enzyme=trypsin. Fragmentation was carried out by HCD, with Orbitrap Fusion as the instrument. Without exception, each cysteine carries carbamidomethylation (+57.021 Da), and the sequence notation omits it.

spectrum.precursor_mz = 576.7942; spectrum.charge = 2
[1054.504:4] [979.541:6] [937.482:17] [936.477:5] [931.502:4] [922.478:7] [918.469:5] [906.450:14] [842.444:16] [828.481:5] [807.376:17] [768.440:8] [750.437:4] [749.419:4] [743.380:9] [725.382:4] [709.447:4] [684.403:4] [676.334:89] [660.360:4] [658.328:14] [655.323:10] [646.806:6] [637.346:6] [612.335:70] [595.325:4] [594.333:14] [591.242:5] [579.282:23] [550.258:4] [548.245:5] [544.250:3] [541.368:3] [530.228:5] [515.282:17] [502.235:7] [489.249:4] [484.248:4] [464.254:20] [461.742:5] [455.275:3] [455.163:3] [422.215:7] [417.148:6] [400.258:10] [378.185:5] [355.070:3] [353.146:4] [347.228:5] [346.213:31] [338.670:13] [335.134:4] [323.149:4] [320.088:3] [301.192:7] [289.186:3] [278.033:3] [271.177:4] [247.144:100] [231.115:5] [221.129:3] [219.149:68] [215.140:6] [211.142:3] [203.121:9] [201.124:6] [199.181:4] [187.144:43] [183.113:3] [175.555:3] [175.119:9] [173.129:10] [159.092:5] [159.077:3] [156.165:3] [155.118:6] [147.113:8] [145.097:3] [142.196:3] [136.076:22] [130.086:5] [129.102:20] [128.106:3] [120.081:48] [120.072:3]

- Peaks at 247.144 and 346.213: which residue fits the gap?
  Subtraction gives 99.069, which matches the residue mass of valine (V) (99.068).

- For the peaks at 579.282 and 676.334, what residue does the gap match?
  Difference 97.052, in line with proline (P) (residue mass 97.053).

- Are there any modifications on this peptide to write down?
  Yes, the peptide bears deamidation on N6 and oxidation on M8.

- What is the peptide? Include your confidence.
  VFVMPN[+0.9840]GM[+15.9949]LK
Estimated confidence: very strong, 99%

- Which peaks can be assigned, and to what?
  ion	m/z
y1+	147.113
y4+	464.254
y5+	579.282
y6+	676.334
y6++	338.670
y7+	807.376
y8+	906.450
b2+	247.144
b3+	346.213
y1-H2O+	129.102
y1-NH3+	130.086
y4-CH4SO+	400.258
y5-CH4SO+	515.282
y6-CH4SO+	612.335
y7-CH4SO+	743.380
y8-CH4SO+	842.444
a2+	219.149
internal-VM-CO	203.121
internal-VM	231.115
internal-FVM	378.185
internal-PN[+0.9840]GM[+15.9949]L	530.228
imm F	120.081

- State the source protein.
  Proteasome activator complex subunit 3 (PSME3, P61289), residues 101 to 110.

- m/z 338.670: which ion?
  m/z 338.670 is y6++: the last 6 residues (PNGMLK), charge 2+.